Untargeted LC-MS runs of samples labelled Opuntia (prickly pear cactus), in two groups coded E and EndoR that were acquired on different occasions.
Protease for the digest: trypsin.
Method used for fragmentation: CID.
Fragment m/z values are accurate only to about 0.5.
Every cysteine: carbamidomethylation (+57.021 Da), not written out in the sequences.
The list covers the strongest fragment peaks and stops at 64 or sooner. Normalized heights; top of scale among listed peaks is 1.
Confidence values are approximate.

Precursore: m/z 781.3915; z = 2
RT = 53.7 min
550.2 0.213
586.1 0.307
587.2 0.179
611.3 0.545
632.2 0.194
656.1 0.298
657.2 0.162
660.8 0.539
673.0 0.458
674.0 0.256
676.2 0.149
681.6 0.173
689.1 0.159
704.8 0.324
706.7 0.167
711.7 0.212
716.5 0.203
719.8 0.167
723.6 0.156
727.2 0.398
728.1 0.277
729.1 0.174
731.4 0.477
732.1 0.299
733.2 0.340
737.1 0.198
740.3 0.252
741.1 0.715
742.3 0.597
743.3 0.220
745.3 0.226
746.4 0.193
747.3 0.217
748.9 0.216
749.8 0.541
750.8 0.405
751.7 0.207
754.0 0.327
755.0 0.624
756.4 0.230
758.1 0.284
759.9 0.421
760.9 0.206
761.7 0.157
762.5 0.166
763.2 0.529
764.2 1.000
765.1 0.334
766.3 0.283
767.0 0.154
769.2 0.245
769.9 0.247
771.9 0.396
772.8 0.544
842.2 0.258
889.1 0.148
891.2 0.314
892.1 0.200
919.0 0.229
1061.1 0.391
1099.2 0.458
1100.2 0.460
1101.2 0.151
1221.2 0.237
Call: TVDFPESLSPDQVK - 0.30
Fragment assignments: 673.0 is y6; 1099.2 is y10; 586.1 is y5; 656.1 is y6-NH3; 758.1 is b7-H2O; 674.0 is y6 isotope; 769.2 is y7-NH3; 550.2 is y10(2+); 657.2 is y6-NH3 isotope; 689.1 is b6; 889.1 is b8